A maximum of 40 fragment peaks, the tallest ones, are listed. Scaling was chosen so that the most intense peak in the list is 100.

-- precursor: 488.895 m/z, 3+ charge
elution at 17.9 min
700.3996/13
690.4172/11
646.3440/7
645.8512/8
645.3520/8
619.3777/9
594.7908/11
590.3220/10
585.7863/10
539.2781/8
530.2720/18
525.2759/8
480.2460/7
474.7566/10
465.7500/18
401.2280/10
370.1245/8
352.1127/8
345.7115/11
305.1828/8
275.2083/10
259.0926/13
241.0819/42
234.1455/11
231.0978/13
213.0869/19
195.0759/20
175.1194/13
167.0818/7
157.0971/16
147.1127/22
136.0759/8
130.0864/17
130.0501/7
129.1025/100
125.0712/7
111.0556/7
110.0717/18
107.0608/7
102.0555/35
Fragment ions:
a1 102.0555
y1-H2O 129.1025
y1-NH3 130.0864
y1 147.1127
a2 231.0978
y2 234.1455
b2-H2O 241.0819
b2 259.0926
y3 305.1828
y7++ 345.7115
b3-H2O 370.1245
y8-H2O++ 401.2280
y9-H2O++ 465.7500
y9++ 474.7566
y10-H2O++ 530.2720
y10++ 539.2781
y11-H2O++ 594.7908
y6 619.3777
y7 690.4172
Candidate sequences:
1. EEEEEEASKVASK 99%
Mods: none
Formula: C59H97N15O28
Theoretical neutral mass: 1463.6627 Da
Intensity explained: 63%
Cleavages seen: 8 of 12
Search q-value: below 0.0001
Residues whose order the peaks leave open: S8-V10

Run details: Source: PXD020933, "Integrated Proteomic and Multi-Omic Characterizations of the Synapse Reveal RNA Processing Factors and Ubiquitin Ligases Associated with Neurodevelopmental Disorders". The study's record names Homo sapiens and Mus musculus. The study maps the composition of the excitatory synapse by proteomics of postsynaptic density (PSD) preparations from human iPSC-derived induced neurons and third-trimester fetal human cortex. It also maps the interactors of the neurodevelopmental disorder proteins CUL3 and DDX3X by immunoprecipitation from adult mouse cortex, with IgG as control. Experimental condition: strain: hiPSC-derived induced neurons; material: induced neurons; time: 3 weeks; extract: postsynaptic density fraction. The protease here was trypsin. MS/MS on Q Exactive, fragmentation by HCD.